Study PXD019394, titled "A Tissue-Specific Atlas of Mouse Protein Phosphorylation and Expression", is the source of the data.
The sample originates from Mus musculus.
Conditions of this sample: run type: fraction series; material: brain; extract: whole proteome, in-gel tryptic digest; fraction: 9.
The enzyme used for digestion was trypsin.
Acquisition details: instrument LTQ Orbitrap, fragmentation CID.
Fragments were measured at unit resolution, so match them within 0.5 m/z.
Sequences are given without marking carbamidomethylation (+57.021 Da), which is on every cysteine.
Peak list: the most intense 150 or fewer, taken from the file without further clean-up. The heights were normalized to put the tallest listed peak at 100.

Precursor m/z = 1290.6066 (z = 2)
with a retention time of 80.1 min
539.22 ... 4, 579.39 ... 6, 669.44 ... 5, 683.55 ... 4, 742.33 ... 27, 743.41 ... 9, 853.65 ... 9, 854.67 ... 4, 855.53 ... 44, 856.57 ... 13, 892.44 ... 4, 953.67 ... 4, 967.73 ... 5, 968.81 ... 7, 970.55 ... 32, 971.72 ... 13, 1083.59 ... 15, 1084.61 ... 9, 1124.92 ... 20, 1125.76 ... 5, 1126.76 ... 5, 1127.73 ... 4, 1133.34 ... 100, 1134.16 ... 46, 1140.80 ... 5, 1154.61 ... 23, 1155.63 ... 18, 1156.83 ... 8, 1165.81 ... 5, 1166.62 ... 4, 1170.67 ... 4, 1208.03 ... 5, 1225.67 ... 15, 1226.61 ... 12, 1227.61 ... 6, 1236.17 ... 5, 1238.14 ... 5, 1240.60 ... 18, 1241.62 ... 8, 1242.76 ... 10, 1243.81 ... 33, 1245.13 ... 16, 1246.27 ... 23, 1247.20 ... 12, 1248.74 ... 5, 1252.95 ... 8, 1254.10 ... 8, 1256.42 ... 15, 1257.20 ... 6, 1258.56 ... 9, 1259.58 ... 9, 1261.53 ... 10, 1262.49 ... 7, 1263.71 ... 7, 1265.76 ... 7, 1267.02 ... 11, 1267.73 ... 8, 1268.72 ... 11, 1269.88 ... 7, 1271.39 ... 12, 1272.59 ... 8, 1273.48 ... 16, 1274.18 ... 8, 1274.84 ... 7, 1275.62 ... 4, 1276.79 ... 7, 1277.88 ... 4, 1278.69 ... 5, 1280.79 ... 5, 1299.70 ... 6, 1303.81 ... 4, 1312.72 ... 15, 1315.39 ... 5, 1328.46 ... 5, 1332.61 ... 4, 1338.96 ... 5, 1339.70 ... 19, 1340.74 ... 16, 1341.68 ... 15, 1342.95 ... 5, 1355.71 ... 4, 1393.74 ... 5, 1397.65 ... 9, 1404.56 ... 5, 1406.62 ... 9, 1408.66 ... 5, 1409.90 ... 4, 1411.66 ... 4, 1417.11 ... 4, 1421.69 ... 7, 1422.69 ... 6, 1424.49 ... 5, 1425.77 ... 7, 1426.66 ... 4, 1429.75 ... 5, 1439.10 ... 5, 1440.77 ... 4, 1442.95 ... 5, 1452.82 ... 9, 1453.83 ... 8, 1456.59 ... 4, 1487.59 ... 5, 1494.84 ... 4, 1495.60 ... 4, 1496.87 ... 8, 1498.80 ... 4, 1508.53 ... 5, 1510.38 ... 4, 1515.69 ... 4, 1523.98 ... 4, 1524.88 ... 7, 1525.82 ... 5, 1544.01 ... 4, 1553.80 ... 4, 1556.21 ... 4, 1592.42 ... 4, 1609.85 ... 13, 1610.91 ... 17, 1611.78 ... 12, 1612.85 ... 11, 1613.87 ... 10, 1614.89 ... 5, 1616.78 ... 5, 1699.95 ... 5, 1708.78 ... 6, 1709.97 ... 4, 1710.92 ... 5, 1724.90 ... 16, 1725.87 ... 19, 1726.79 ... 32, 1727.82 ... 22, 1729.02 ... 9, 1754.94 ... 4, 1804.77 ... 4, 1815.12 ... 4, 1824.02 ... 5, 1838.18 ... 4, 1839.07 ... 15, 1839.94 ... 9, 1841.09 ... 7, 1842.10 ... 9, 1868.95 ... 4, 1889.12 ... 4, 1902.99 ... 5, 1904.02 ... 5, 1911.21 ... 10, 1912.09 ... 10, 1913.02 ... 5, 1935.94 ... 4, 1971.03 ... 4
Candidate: KADPQEAINCLN[+0.9840]AAIDIYTDMGR
Match confidence: 40%
Other candidates: KADPQEAIN[+0.9840]CLNAAIDIYTDMGR (35%); KADPQ[+0.9840]EAINCLNAAIDIYTDMGR (10%)
Same sequence; the site is what is uncertain.
Taxon: Mus musculus
Neutral mass: 2579.199 Da
What each peak is (top candidate):
1133.34 y20++
855.53 y7
970.55 y8
742.33 y6
1154.61 y10
1725.87 b16
1240.60 b11
1155.63 y10 isotope
1610.91 b15
1083.59 y9
1839.07 b17
1225.67 y11
856.57 y7 isotope
971.72 y8 isotope
1611.78 b15 isotope
1226.61 y11 isotope
743.41 y6 isotope
1839.94 b17 isotope
1084.61 y9 isotope
853.65 b8
1241.62 b11 isotope
1708.78 b16-NH3
579.39 y5
967.73 b9
1408.66 b13-H2O
669.44 b6
1355.71 b12
854.67 b8 isotope